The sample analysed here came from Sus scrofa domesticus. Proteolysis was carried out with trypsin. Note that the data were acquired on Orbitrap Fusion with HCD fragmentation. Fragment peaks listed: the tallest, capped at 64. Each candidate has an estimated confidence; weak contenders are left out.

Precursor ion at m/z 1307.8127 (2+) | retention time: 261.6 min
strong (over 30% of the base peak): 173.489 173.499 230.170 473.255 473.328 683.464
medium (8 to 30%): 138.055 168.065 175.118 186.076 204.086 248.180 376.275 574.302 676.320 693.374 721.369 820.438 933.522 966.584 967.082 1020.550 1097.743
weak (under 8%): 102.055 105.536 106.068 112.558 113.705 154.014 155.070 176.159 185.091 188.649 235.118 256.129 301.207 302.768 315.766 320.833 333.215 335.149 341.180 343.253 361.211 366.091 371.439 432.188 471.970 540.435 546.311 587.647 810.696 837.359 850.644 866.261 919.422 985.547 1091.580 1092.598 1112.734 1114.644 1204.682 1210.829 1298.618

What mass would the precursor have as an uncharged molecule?
M = (m/z − 1.00728) × 2 = 2613.611 Da.

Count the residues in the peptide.
19 amino acid residues.

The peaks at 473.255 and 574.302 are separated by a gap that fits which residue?
That is a gap of 101.047, so it matches threonine (T) (residue mass 101.048).

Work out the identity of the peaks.
376.275 y1
473.328 y2
683.464 y4
1097.743 y6
1210.829 y7
301.207 b1
473.255 b3
574.302 b4
721.369 b5
820.438 b6
933.522 b7
1020.550 b8
1204.682 b10
966.584 b15++
546.311 a4
693.374 a5
230.170 whole tag
967.082 b15++ M+1

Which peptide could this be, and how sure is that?
[TMT6plex]-AGDTFVLSAISILGK[TMT6plex]PLPK[TMT6plex]
Match confidence: secure, 99%

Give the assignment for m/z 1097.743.
That peak, m/z 1097.743, is y6: the last 6 residues (GKPLPK), charge 1+.

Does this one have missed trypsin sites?
None were missed.